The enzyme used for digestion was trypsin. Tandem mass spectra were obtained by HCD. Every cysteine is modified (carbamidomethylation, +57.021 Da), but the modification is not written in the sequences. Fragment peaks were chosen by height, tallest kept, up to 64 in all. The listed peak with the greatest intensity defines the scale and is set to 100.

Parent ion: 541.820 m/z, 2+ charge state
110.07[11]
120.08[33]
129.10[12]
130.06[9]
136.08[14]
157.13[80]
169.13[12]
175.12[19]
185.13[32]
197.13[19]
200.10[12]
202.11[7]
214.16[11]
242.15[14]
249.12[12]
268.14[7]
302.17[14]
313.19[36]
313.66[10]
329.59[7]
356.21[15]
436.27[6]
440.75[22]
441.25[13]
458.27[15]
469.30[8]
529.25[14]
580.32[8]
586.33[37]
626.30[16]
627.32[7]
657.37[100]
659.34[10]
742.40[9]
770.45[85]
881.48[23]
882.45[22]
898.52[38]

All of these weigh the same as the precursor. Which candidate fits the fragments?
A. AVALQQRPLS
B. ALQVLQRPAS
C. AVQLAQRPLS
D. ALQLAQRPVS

It's D: ALQLAQRPVS.

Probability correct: 0.99
Labelled peaks:
a2 157.13
internal-PV-CO 169.13
b2 185.13
internal-PV 197.13
internal-AQ 200.10
internal-LQ-CO 214.16
internal-LQ 242.15
y3 302.17
b3 313.19
internal-AQR 356.21
y8-H2O^2 440.75
y4-NH3 441.25
y4 458.27
y5 586.33
y6 657.37
y7 770.45
y8-NH3 881.48
y8 898.52